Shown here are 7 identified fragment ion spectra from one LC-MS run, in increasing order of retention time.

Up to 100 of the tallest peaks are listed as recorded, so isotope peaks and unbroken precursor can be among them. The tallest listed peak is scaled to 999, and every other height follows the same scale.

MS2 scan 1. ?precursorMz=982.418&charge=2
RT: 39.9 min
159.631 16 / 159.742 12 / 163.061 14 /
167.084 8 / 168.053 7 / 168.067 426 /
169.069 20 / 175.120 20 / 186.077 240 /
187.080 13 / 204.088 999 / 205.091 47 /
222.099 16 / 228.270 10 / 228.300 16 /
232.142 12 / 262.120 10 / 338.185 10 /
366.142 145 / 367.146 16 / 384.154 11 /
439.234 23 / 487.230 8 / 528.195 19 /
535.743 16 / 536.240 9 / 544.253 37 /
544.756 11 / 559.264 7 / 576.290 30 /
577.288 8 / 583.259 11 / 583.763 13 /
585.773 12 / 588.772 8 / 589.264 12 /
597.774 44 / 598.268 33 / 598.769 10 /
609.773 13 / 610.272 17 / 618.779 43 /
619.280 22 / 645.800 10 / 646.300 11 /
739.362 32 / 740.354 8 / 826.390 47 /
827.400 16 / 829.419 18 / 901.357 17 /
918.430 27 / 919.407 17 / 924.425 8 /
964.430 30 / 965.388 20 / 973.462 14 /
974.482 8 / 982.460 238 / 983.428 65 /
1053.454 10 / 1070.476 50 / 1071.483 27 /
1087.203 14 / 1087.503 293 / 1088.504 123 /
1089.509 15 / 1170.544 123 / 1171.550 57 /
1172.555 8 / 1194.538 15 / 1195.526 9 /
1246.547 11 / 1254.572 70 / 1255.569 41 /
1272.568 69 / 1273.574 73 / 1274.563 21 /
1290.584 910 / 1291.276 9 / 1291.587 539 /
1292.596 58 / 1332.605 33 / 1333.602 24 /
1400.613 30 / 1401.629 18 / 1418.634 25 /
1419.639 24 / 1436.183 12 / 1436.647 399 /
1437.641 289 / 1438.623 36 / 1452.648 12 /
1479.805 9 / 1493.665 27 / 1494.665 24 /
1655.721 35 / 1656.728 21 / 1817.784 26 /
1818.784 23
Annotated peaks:
* 175.120 = y1+
* 439.234 = y3+
* 576.290 = y4+
* 739.362 = y5+
* 826.390 = y6+
* 973.462 = y7+
* 262.120 = b2+
* 168.067 = HexNAc-2H2O oxonium
* 186.077 = HexNAc-H2O oxonium
* 204.088 = HexNAc oxonium
* 366.142 = HexHexNAc oxonium
* 528.195 = Hex2HexNAc oxonium
* 544.253 = Y0++
* 1087.503 = Y0+
* 1290.584 = Y1+
* 1436.647 = Y1+Fuc+
* 1493.665 = Y2+
* 1655.721 = Y3+
* 1817.784 = Y4+
* 169.069 = HexNAc-2H2O oxonium M+1
* 187.080 = HexNAc-H2O oxonium M+1
* 205.091 = HexNAc oxonium M+1
* 367.146 = HexHexNAc oxonium M+1
* 544.756 = Y0++ M+1
* 577.288 = y4+ M+1
* 827.400 = y6+ M+1
* 1088.504 = Y0+ M+1
* 1089.509 = Y0+ M+2
* 1291.587 = Y1+ M+1
* 1292.596 = Y1+ M+2
* 1437.641 = Y1+Fuc+ M+1
* 1494.665 = Y2+ M+1
* 1656.728 = Y3+ M+1
* 1818.784 = Y4+ M+1
Candidate peptides:
- N[+876.3223]FSYHTYR 90%
Calculated mass: 1962.8106 Da | Cleavages seen: 6 of 7 | Measured neutral mass: 1962.821 Da

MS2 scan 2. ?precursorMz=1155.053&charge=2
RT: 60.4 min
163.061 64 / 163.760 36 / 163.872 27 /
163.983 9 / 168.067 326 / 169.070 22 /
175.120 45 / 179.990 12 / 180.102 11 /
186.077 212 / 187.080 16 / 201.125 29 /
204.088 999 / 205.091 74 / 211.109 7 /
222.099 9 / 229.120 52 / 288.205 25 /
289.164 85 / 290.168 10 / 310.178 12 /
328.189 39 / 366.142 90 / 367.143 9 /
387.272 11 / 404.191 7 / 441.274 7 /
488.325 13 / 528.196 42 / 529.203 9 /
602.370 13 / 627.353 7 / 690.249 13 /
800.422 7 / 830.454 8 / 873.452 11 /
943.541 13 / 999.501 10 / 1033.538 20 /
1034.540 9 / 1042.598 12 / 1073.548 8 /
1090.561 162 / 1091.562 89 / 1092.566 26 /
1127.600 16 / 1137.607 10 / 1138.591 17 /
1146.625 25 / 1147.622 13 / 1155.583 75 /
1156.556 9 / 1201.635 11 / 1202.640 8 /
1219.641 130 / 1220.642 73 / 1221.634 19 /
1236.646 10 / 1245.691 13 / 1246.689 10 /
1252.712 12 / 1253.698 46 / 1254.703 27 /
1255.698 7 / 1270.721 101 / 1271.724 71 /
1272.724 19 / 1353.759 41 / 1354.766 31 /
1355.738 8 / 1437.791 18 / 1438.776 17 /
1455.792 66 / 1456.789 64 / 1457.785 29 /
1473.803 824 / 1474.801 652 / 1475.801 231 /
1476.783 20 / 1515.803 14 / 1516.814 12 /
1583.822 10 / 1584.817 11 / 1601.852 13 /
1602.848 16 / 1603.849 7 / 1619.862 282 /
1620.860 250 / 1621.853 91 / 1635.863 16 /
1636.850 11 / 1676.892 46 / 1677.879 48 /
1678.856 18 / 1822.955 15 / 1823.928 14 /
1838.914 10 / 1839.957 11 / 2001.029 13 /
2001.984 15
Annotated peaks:
* 175.120 = y1+
* 288.205 = y2+
* 387.272 = y3+
* 488.325 = y4+
* 602.370 = y5+
* 943.541 = y8+
* 1042.598 = y9+
* 229.120 = b2+
* 328.189 = b3+
* 310.178 = b3-H2O+
* 201.125 = a2+
* 168.067 = HexNAc-2H2O oxonium
* 186.077 = HexNAc-H2O oxonium
* 204.088 = HexNAc oxonium
* 366.142 = HexHexNAc oxonium
* 528.196 = Hex2HexNAc oxonium
* 1270.721 = Y0+
* 1473.803 = Y1+
* 1619.862 = Y1+Fuc+
* 1676.892 = Y2+
* 1822.955 = Y2+Fuc+
* 169.070 = HexNAc-2H2O oxonium M+1
* 187.080 = HexNAc-H2O oxonium M+1
* 205.091 = HexNAc oxonium M+1
* 367.143 = HexHexNAc oxonium M+1
* 529.203 = Hex2HexNAc oxonium M+1
* 1271.724 = Y0+ M+1
* 1272.724 = Y0+ M+2
* 1474.801 = Y1+ M+1
* 1475.801 = Y1+ M+2
* 1620.860 = Y1+Fuc+ M+1
* 1621.853 = Y1+Fuc+ M+2
Candidate peptides:
- EVVLNN[+1038.3751]NTVIR 90%
Calculated mass: 2308.0792 Da | Cleavages seen: 7 of 10 | Protein: Serine protease nudel (692672, A0A8R2C6P3) | Measured neutral mass: 2308.091 Da

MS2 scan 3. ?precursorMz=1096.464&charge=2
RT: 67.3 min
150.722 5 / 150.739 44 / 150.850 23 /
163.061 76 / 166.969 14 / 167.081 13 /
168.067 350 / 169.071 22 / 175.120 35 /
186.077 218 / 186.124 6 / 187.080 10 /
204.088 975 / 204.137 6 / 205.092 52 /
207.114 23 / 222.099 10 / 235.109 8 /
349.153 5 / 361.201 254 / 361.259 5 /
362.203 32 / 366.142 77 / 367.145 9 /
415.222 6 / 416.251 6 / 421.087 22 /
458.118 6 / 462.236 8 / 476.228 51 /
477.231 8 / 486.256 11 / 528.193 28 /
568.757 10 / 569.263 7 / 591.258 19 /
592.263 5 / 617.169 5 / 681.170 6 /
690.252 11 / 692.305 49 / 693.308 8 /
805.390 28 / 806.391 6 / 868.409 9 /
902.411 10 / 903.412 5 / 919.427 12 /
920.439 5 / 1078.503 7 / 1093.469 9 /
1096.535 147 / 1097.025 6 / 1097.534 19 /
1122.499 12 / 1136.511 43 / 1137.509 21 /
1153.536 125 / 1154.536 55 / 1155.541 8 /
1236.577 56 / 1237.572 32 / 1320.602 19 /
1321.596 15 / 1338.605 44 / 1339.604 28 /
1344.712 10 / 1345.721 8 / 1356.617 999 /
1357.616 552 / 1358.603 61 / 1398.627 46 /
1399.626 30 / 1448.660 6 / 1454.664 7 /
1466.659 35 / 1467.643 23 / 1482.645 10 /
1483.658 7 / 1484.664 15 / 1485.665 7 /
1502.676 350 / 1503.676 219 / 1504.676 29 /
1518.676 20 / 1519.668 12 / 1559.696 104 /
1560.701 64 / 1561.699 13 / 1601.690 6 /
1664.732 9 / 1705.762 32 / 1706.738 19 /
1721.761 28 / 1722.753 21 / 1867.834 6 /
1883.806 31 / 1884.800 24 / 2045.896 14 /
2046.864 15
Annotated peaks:
* 175.120 = y1+
* 361.201 = y2+
* 476.228 = y3+
* 591.258 = y4+
* 692.305 = y5+
* 805.390 = y6+
* 919.427 = y7+
* 207.114 = a2+
* 168.067 = HexNAc-2H2O oxonium
* 186.077 = HexNAc-H2O oxonium
* 204.088 = HexNAc oxonium
* 366.142 = HexHexNAc oxonium
* 528.193 = Hex2HexNAc oxonium
* 1153.536 = Y0+
* 1356.617 = Y1+
* 1502.676 = Y1+Fuc+
* 1559.696 = Y2+
* 1705.762 = Y2+Fuc+
* 1721.761 = Y3+
* 1883.806 = Y4+
* 169.071 = HexNAc-2H2O oxonium M+1
* 187.080 = HexNAc-H2O oxonium M+1
* 205.092 = HexNAc oxonium M+1
* 362.203 = y2+ M+1
* 367.145 = HexHexNAc oxonium M+1
* 477.231 = y3+ M+1
* 592.263 = y4+ M+1
* 693.308 = y5+ M+1
* 806.391 = y6+ M+1
* 1154.536 = Y0+ M+1
* 1155.541 = Y0+ M+2
* 1357.616 = Y1+ M+1
* 1503.676 = Y1+Fuc+ M+1
* 1504.676 = Y1+Fuc+ M+2
* 1560.701 = Y2+ M+1
* 1561.699 = Y2+ M+2
* 1722.753 = Y3+ M+1
* 1884.800 = Y4+ M+1
Candidate peptides:
- AYNLTDDWR with an N-glycan of about 1038 Da, composition not settled 90%
Measured neutral mass: 2190.913 Da

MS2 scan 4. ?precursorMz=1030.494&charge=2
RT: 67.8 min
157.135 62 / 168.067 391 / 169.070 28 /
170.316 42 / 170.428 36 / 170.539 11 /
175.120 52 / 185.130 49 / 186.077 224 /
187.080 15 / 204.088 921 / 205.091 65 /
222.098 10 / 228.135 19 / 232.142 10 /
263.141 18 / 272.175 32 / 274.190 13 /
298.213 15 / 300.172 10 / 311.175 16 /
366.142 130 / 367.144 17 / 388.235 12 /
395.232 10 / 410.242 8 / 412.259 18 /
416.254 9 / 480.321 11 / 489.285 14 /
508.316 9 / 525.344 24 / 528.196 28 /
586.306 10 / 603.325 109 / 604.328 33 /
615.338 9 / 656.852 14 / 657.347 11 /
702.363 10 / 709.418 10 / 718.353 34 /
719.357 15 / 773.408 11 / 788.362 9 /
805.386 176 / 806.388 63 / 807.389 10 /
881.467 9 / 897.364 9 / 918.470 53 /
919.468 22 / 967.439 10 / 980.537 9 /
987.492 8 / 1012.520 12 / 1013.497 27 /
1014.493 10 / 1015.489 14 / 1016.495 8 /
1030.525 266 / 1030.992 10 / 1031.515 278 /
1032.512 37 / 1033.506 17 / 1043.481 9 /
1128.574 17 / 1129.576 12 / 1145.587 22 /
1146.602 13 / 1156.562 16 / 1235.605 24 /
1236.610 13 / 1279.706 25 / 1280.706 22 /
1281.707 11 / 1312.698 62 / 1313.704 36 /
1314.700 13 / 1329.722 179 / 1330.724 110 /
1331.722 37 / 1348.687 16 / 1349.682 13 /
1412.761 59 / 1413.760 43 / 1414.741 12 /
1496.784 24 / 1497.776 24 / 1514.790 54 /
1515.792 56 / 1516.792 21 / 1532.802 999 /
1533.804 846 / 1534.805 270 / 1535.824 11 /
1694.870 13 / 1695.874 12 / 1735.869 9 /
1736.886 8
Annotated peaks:
* 175.120 = y1+
* 274.190 = y2+
* 388.235 = y3+
* 489.285 = y4+
* 603.325 = y5+
* 718.353 = y6+
* 805.386 = y7+
* 918.470 = y8+
* 185.130 = b2+
* 298.213 = b3+
* 412.259 = b4+
* 525.344 = b5+
* 1015.489 = y9-NH3+
* 1128.574 = y10-NH3+
* 395.232 = b4-NH3+
* 157.135 = a2+
* 168.067 = HexNAc-2H2O oxonium
* 186.077 = HexNAc-H2O oxonium
* 204.088 = HexNAc oxonium
* 366.142 = HexHexNAc oxonium
* 528.196 = Hex2HexNAc oxonium
* 1329.722 = Y0+
* 1532.802 = Y1+
* 228.135 = internal-IN
* 169.070 = HexNAc-2H2O oxonium M+1
* 187.080 = HexNAc-H2O oxonium M+1
* 205.091 = HexNAc oxonium M+1
* 367.144 = HexHexNAc oxonium M+1
* 604.328 = y5+ M+1
* 719.357 = y6+ M+1
* 806.388 = y7+ M+1
* 807.389 = y7+ M+2
* 919.468 = y8+ M+1
* 1016.495 = y9-NH3+ M+1
* 1129.576 = y10-NH3+ M+1
* 1330.724 = Y0+ M+1
* 1331.722 = Y0+ M+2
* 1533.804 = Y1+ M+1
* 1534.805 = Y1+ M+2
Candidate peptides:
- AIIN[+730.2644]ISDNTNVR 90%
Calculated mass: 2058.9692 Da | Cleavages seen: 10 of 11 | Protein: 30K protein 24 (101735775, H9B457) | Measured neutral mass: 2058.973 Da

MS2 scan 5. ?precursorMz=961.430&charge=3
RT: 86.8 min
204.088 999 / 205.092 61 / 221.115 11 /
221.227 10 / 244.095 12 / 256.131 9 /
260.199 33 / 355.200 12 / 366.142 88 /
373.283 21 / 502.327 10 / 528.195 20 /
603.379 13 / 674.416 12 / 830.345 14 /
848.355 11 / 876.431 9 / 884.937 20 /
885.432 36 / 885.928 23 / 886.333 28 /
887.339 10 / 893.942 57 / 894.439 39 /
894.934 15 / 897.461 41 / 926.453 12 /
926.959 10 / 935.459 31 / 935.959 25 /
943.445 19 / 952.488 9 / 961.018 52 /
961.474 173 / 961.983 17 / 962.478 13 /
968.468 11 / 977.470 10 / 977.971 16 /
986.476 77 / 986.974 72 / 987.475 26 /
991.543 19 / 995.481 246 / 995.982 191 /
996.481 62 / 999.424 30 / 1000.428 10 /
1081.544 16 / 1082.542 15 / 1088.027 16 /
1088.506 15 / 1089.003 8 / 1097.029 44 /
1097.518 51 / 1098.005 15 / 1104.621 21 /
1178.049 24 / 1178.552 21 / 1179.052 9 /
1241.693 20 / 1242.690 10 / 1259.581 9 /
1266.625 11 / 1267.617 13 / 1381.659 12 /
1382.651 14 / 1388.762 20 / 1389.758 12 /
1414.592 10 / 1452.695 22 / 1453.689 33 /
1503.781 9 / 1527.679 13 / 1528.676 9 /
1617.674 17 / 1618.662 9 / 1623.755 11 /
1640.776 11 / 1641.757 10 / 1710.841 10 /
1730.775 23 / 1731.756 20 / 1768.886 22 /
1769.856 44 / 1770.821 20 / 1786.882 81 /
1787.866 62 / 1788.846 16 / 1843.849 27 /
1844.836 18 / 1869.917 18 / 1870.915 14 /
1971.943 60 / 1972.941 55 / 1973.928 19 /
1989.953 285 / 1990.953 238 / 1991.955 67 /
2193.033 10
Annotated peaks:
* 260.199 = y2+
* 373.283 = y3+
* 603.379 = y5+
* 674.416 = y6+
* 244.095 = b2+
* 886.333 = b7+
* 999.424 = b8+
* 1414.592 = b12+
* 1527.679 = b13+
* 1640.776 = b14+
* 1623.755 = b14-NH3+
* 204.088 = HexNAc oxonium
* 366.142 = HexHexNAc oxonium
* 528.195 = Hex2HexNAc oxonium
* 893.942 = Y0++
* 995.481 = Y1++
* 1097.029 = Y2++
* 1178.049 = Y3++
* 1786.882 = Y0+
* 1989.953 = Y1+
* 2193.033 = Y2+
* 205.092 = HexNAc oxonium M+1
* 887.339 = b7+ M+1
* 894.439 = Y0++ M+1
* 894.934 = Y0++ M+2
* 995.982 = Y1++ M+1
* 996.481 = Y1++ M+2
* 1000.428 = b8+ M+1
* 1178.552 = Y3++ M+1
* 1179.052 = Y3++ M+2
* 1528.676 = b13+ M+1
* 1990.953 = Y1+ M+1
* 1991.955 = Y1+ M+2
Candidate peptides:
- ENNEDFHLN[+1095.3966]ATELLK 90%
Calculated mass: 2881.2499 Da | Cleavages seen: 8 of 14 | Protein: Egg-specific protein (693022, Q17219) | Measured neutral mass: 2881.268 Da

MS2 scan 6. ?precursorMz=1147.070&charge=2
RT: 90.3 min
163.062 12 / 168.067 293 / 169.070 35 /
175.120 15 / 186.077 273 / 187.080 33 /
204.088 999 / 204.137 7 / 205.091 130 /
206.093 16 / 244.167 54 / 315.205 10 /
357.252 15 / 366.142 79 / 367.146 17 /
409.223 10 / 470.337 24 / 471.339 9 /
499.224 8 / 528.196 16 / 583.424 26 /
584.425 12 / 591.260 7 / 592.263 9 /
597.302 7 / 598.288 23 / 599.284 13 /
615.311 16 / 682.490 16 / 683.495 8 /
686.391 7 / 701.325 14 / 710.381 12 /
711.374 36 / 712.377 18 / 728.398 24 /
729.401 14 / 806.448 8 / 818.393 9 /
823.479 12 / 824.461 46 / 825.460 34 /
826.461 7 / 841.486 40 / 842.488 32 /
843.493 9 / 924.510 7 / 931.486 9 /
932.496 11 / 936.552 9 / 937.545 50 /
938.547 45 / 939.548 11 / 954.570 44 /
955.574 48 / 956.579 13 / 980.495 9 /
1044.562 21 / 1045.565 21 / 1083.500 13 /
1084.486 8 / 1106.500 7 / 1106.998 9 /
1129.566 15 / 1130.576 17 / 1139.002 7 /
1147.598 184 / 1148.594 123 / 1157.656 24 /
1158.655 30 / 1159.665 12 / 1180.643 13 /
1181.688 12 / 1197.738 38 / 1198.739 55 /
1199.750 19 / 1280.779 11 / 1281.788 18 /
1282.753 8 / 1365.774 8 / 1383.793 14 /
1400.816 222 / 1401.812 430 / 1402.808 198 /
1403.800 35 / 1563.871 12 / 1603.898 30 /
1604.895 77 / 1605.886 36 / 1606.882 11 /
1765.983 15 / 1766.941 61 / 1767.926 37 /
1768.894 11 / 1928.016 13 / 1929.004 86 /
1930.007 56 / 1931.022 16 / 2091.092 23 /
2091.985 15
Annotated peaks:
* 244.167 = y2+
* 357.252 = y3+
* 470.337 = y4+
* 583.424 = y5+
* 682.490 = y6+
* 615.311 = b7+
* 728.398 = b8+
* 841.486 = b9+
* 954.570 = b10+
* 598.288 = b7-NH3+
* 711.374 = b8-NH3+
* 823.479 = b9-H2O+
* 824.461 = b9-NH3+
* 937.545 = b10-NH3+
* 168.067 = HexNAc-2H2O oxonium
* 186.077 = HexNAc-H2O oxonium
* 204.088 = HexNAc oxonium
* 366.142 = HexHexNAc oxonium
* 528.196 = Hex2HexNAc oxonium
* 1197.738 = Y0+
* 1400.816 = Y1+
* 1603.898 = Y2+
* 169.070 = HexNAc-2H2O oxonium M+1
* 187.080 = HexNAc-H2O oxonium M+1
* 205.091 = HexNAc oxonium M+1
* 206.093 = HexNAc oxonium M+2
* 367.146 = HexHexNAc oxonium M+1
* 471.339 = y4+ M+1
* 584.425 = y5+ M+1
* 683.495 = y6+ M+1
* 712.377 = b8-NH3+ M+1
* 729.401 = b8+ M+1
* 825.460 = b9-NH3+ M+1
* 826.461 = b9-NH3+ M+2
* 842.488 = b9+ M+1
* 843.493 = b9+ M+2
* 938.547 = b10-NH3+ M+1
* 939.548 = b10-NH3+ M+2
* 955.574 = b10+ M+1
* 956.579 = b10+ M+2
* 1198.739 = Y0+ M+1
* 1199.750 = Y0+ M+2
Candidate peptides:
- GGNSSLVILLPK with an N-glycan of about 1095 Da, composition not settled 90%
Measured neutral mass: 2292.125 Da

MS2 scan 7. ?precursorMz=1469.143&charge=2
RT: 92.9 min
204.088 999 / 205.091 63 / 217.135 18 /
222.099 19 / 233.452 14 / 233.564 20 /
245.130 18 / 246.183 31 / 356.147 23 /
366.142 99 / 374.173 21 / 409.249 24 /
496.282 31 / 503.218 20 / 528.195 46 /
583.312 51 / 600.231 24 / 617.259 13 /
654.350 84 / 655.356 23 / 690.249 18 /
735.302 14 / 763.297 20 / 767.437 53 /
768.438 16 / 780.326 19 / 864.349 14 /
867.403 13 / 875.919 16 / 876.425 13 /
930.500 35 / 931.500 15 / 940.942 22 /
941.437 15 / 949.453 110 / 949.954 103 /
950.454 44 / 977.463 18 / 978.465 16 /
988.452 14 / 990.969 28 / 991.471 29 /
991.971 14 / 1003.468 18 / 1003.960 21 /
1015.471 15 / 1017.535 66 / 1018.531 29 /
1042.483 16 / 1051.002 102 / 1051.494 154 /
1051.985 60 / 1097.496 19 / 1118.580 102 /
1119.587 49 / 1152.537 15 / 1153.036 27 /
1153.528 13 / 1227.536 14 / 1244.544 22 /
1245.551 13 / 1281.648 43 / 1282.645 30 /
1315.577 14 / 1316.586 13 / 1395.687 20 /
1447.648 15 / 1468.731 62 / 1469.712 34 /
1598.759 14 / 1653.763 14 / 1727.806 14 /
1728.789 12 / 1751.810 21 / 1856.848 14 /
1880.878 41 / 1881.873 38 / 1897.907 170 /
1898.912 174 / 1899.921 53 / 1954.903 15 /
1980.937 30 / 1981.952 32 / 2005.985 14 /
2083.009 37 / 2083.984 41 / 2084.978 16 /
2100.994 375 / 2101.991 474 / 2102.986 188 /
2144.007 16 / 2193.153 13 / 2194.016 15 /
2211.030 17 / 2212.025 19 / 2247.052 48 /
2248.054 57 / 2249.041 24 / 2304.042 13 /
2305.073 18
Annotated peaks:
* 246.183 = y2+
* 409.249 = y3+
* 496.282 = y4+
* 583.312 = y5+
* 654.350 = y6+
* 767.437 = y7+
* 930.500 = y8+
* 1017.535 = y9+
* 1118.580 = y10+
* 1281.648 = y11+
* 1395.687 = y12+
* 1653.763 = y14+
* 875.919 = y15++
* 245.130 = b2+
* 374.173 = b3+
* 503.218 = b4+
* 617.259 = b5+
* 780.326 = b6+
* 1244.544 = b10+
* 1751.810 = b15+
* 867.403 = y15-NH3++
* 600.231 = b5-NH3+
* 763.297 = b6-NH3+
* 864.349 = b7-NH3+
* 1227.536 = b10-NH3+
* 217.135 = a2+
* 204.088 = HexNAc oxonium
* 366.142 = HexHexNAc oxonium
* 528.195 = Hex2HexNAc oxonium
* 949.453 = Y0++
* 1051.002 = Y1++
* 1152.537 = Y2++
* 1897.907 = Y0+
* 2100.994 = Y1+
* 2247.052 = Y1+Fuc+
* 2304.042 = Y2+
* 356.147 = internal-PEE
* 205.091 = HexNAc oxonium M+1
* 655.356 = y6+ M+1
* 768.438 = y7+ M+1
* 876.425 = y15++ M+1
* 931.500 = y8+ M+1
* 949.954 = Y0++ M+1
* 950.454 = Y0++ M+2
* 1018.531 = y9+ M+1
* 1119.587 = y10+ M+1
* 1153.036 = Y2++ M+1
* 1153.528 = Y2++ M+2
* 1245.551 = b10+ M+1
* 1282.645 = y11+ M+1
* 1898.912 = Y0+ M+1
* 1899.921 = Y0+ M+2
* 2101.991 = Y1+ M+1
* 2102.986 = Y1+ M+2
* 2248.054 = Y1+Fuc+ M+1
* 2249.041 = Y1+Fuc+ M+2
Candidate peptides:
- FPEEN[+1038.3751]YTSYIASSYVK with an M+1 precursor 90%
Calculated mass: 2935.2533 Da | Cleavages seen: 15 of 15 | Measured neutral mass: 2936.271 Da (M+1 peak)

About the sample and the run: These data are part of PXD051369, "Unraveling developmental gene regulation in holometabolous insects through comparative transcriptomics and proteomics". Sample from Bombyx mori. Developmental time course of the silkworm Bombyx mori covering egg, larval, pupal and adult stages, profiled by paired proteomics and 3' RNA-seq from the same whole-animal samples. Five pooled replicates per timepoint were measured by label-free single-shot proteomics to characterise stage-specific protein dynamics and compare them with transcripts and with Drosophila melanogaster. Experimental condition: material: whole animal; time: egg, freshly laid (white); stage: egg. Proteins were cut into peptides with trypsin. Instrument: Orbitrap Exploris 480; fragmentation: HCD.